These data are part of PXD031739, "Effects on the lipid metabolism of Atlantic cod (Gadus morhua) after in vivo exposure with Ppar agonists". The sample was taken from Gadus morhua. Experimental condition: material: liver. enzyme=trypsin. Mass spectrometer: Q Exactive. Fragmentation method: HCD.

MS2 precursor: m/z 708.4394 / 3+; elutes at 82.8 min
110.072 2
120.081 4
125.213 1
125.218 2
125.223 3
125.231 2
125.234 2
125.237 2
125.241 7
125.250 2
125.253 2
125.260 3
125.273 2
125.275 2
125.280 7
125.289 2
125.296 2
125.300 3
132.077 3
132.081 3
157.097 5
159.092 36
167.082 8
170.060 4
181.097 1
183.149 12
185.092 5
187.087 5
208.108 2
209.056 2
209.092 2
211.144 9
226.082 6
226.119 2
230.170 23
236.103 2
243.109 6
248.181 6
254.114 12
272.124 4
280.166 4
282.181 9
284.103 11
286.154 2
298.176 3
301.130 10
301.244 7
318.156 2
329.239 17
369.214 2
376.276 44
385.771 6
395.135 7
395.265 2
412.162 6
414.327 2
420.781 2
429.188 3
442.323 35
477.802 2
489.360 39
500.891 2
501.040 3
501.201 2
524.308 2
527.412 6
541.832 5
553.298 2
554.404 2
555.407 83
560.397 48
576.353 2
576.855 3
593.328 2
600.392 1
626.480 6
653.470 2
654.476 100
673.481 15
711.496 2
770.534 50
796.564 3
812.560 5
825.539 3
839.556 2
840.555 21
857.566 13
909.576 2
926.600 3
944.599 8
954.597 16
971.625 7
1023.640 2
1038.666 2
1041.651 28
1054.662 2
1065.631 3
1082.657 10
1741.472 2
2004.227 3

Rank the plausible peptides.
1. [+229.1629]-VLLVWNQPSSPLALK[+229.1629], high, 99%

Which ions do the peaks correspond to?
[(157.097, "int. PS-CO"), (159.092, "Imm-W"), (167.082, "int. PS-H2O"), (183.149, "int. PL-CO"), (185.092, "int. PS"), (211.144, "int. PL"), (226.119, "int. QP"), (230.170, "cleaved tag"), (243.109, "int. NQ"), (254.114, "int. PSS-H2O"), (272.124, "int. PSS"), (280.166, "int. SPL-H2O"), (282.181, "int. PLA"), (286.154, "int. VW"), (298.176, "int. SPL"), (301.130, "int. WN"), (301.244, "a1"), (329.239, "b1"), (369.214, "int. SPLA"), (376.276, "y1"), (385.771, "y5++"), (395.265, "int. PLAL"), (414.327, "a2"), (429.188, "int. WNQ"), (442.323, "b2"), (489.360, "y2"), (527.412, "a3"), (553.298, "int. PSSPLA"), (555.407, "b3"), (560.397, "y3"), (576.353, "y9-H2O++"), (576.855, "y9-H2O++ M+1"), (626.480, "a4"), (654.476, "b4"), (673.481, "y4"), (770.534, "y5"), (812.560, "a5"), (839.556, "y6-H2O"), (840.555, "b5"), (857.566, "y6"), (926.600, "a6"), (944.599, "y7"), (954.597, "b6"), (1023.640, "y8-H2O"), (1041.651, "y8"), (1054.662, "a7"), (1065.631, "b7-NH3"), (1082.657, "b7")]

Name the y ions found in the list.
y1, y2, y3, y4, y5, y6, y7 and y8.

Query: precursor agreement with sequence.
With a calculated m/z of 708.4379, the error comes to +2.1 ppm.